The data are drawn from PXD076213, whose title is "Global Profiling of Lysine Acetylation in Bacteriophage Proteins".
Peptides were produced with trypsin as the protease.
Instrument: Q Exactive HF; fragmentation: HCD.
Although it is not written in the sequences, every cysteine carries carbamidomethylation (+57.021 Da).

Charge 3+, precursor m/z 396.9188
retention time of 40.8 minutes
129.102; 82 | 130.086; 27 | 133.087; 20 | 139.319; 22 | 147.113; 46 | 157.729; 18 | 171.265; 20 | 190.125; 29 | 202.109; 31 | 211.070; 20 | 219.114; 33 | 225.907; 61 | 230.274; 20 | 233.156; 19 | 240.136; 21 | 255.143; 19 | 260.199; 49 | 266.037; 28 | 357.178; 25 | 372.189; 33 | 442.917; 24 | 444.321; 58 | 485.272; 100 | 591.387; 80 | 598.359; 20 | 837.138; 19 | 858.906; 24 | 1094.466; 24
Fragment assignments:
m/z 147.113: y1
m/z 260.199: y2
m/z 444.321: y4
m/z 591.387: y5
m/z 372.189: b3
m/z 485.272: b4
m/z 598.359: b5
m/z 129.102: y1-H2O
m/z 130.086: y1-NH3
m/z 240.136: b2-NH3
m/z 219.114: int. FA
m/z 357.178: int. QDI
Call: KQDIIFAILK
Estimated confidence: highly likely, 95%
Alternatives: KQDIIFALLK (less likely, 5%)
The I/L forms fit the peaks equally well.
Formula: C57H97N13O14
Cleavages seen: 6 of 9
Precursor neutral mass: 1187.735 Da
Order not shown by the fragments: K1-D3, A7-I8